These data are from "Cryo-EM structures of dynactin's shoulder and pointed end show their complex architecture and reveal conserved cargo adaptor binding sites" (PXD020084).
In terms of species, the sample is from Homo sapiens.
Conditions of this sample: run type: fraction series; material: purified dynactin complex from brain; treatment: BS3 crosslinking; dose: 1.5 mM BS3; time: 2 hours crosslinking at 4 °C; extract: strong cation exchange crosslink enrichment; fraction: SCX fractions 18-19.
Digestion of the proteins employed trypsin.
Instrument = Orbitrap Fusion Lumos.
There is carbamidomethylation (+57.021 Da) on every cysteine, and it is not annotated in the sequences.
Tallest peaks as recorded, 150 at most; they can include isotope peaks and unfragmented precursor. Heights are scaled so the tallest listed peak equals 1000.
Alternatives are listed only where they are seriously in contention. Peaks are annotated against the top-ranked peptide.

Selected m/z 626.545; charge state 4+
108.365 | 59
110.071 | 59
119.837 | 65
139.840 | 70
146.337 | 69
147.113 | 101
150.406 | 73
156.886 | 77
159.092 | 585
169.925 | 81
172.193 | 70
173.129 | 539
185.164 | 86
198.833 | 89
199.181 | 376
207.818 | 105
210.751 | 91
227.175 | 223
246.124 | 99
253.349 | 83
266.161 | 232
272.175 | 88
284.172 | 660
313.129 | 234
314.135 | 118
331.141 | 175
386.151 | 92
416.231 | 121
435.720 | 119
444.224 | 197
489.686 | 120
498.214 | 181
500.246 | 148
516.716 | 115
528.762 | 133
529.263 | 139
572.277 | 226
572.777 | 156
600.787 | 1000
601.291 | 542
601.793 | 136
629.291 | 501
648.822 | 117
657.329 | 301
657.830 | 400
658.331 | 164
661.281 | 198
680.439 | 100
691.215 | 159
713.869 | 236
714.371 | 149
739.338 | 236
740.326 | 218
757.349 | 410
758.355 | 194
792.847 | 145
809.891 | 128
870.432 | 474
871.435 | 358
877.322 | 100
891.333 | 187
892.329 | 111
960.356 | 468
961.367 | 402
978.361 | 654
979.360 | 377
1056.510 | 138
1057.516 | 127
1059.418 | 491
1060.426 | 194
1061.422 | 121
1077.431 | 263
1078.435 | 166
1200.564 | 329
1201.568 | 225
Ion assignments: 147.113 y1 +K | 284.172 y2 +H | 500.246 y4 +TD | 629.291 y5 +E | 757.349 y6 +Q | 870.432 y7 +L | 435.720 y7(2+) | 1056.510 y8 +W | 528.762 y8(2+) | 572.277 y9(2+) +S | 1200.564 y10 +G | 600.787 y10(2+) | 657.329 y11(2+) +L | 713.869 y12(2+) +L | 498.214 b4 | 661.281 b5 +Y | 331.141 b5(2+) | 891.333 b7 +DD | 978.361 b8 +S | 489.686 b8(2+) | 1077.431 b9 +V | 266.161 y2-18 | 739.338 y6-18 | 740.326 y6-17 | 648.822 y11-17(2+) | 960.356 b8-18 | 1059.418 b9-18 | 173.129 a2 | 199.181 int LL-28 | 227.175 int LL | 444.224 int LGSW | 110.071 imm(H) | 159.092 imm(W) | 529.263 y8(2+) iso1 | 572.777 y9(2+) iso1 | 601.291 y10(2+) iso1 | 601.793 y10(2+) iso2 | 657.830 y11(2+) iso1 | 658.331 y11(2+) iso2 | 714.371 y12(2+) iso1 | 758.355 y6 iso1 | 871.435 y7 iso1 | 892.329 b7 iso1 | 961.367 b8-18 iso1 | 979.360 b8 iso1 | 1057.516 y8 iso1 | 1060.426 b9-18 iso1 | 1061.422 b9-18 iso2 | 1078.435 b9 iso1 | 1201.568 y10 iso1
Likeliest peptide: SLCHYDDSVLLGSWLQETDHK
Est. probability: 99%
Bond coverage: 15 of 20 | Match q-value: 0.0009 | Protein: HEAT repeat-containing protein 5B (HEATR5B, Q9P2D3) | Residues: 716-736 | Protein's organism: Homo sapiens | Precursor neutral mass: 2502.151 Da | Order not fixed by the main ion series: S1-H4, T18-D19